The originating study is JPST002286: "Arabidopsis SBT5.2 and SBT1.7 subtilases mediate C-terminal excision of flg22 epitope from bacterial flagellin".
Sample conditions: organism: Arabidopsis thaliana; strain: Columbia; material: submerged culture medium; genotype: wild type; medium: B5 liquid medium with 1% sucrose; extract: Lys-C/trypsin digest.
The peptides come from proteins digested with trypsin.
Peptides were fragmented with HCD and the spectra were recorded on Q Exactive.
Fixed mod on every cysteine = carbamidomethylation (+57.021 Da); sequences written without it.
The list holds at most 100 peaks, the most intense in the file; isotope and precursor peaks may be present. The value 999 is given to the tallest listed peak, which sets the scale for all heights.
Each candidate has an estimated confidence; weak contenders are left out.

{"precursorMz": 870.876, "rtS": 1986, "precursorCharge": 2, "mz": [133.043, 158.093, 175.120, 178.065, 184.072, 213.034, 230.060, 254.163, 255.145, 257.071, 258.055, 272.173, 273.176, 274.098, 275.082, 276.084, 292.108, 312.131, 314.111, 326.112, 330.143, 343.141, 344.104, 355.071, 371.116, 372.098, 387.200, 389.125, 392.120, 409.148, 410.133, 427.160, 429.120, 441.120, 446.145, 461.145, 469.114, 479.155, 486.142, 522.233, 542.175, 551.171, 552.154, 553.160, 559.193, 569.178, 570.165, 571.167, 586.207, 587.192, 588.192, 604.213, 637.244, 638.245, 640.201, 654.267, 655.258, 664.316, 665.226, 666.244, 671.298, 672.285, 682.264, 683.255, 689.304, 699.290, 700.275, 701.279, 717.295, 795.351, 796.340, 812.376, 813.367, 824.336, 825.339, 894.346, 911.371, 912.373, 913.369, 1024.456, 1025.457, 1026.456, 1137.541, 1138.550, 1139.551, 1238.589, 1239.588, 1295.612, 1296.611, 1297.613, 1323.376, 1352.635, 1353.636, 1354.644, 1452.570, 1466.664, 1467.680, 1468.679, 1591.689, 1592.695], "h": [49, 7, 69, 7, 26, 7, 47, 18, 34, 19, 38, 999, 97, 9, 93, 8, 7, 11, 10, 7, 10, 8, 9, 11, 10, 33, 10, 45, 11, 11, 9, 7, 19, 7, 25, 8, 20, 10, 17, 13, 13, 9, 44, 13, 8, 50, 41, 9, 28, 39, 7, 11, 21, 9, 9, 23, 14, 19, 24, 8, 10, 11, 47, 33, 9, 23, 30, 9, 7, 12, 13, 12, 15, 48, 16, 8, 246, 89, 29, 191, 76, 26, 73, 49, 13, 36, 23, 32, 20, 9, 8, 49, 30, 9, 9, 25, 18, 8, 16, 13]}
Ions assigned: y2 272.173, y7 911.371, y8 1024.456, y2 isotope 273.176, b2 275.082, y7 isotope 912.373, y8 isotope 1025.457, y9 1137.541, y1 175.120, a1 133.043, y12 1352.635, y9 isotope 1138.550, y6 824.336, b3 389.125, b6-NH3 587.192, b2-NH3 258.055, y10 1238.589, y2-NH3 255.145, b3-NH3 372.098, y11 1295.612, b7-NH3 700.275, y12 isotope 1353.636, y7 2nd isotope 913.369, b6-H2O 586.207, y8 2nd isotope 1026.456, y13 1466.664, b4 446.145, b7-H2O 699.290, y10 isotope 1239.588, y11 isotope 1296.611, b2-H2O 257.071, b4-NH3 429.120, y13 isotope 1467.680, y2-H2O 254.163, b5-NH3 486.142, y6 isotope 825.339, y9 2nd isotope 1139.551, b8-H2O 812.376, b6 604.213, b3-H2O 371.116, y3 387.200, internal-NGGT 330.143, y11 2nd isotope 1297.613, b13-NH3 1452.570, a7 689.304, b7-NH3 isotope 701.279, y12 2nd isotope 1354.644, y7-NH3 894.346, y13 2nd isotope 1468.679, b2 isotope 276.084, b6-NH3 isotope 588.192, b7 717.295, y1-NH3 158.093
Candidate sequences:
1) CNNGGTIISCNYDPR	firm, 99%
PTMs: only the fixed ones; Molecular formula: C69H109N23O26S2; Calculated monoisotopic mass: 1739.7356 Da; Explained intensity: 79%; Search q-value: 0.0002; Measured neutral mass: 1739.737 Da; Residues whose order the peaks leave open: C1-N2, C10-Y12